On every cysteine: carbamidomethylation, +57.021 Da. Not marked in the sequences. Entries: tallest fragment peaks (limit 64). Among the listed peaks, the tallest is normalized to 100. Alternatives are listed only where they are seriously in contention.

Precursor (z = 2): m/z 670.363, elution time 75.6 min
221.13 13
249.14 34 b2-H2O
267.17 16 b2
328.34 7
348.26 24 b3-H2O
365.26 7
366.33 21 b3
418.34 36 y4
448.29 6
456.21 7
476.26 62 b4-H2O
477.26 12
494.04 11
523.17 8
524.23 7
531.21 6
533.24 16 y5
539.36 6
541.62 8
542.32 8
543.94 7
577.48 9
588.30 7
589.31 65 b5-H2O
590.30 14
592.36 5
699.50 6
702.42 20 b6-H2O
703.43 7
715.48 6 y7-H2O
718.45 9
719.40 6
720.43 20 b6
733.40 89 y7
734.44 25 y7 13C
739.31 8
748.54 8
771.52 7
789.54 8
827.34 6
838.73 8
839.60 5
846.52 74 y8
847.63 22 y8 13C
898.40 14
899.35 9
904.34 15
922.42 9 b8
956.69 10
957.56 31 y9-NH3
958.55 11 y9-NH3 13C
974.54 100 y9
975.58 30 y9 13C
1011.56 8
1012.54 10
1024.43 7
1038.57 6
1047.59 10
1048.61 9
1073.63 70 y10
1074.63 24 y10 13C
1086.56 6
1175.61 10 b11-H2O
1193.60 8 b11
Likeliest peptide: EHVQLLSDSLAK
Confidence: 99%
Theoretical neutral mass: 1338.7143 Da
Bonds covered: 8 of 11
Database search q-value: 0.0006
Protein: Uncharacterized protein (Bd0885, Q6MPG9)
Order not shown by the fragments: E1-H2, S9-A11

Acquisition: The sample was digested using trypsin. The peptide ions were fragmented by CID. Fragments were measured at unit resolution, so match them within 0.5 m/z.